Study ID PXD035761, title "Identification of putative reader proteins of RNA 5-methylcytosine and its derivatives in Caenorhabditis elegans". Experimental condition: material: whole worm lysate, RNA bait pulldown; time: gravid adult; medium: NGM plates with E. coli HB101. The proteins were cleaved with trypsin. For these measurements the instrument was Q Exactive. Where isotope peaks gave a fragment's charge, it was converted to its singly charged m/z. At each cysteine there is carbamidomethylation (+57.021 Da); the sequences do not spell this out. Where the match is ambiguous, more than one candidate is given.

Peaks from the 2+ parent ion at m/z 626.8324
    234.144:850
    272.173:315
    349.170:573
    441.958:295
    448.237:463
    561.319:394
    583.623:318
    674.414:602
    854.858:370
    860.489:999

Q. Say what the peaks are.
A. 234.144 (y2), 349.170 (y3), 448.237 (y4), 561.319 (y5), 674.414 (y6), 860.489 (y7)

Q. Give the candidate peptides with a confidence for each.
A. GAYTWILVDSK
Conf.: 0.99

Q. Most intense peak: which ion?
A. Assignment for m/z 860.489: y7, i.e. the last 7 residues (WILVDSK), charge 1+.

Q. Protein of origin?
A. Candidate secreted effector protein (y62h9a.3, Q9XWT5), residues 143 to 153.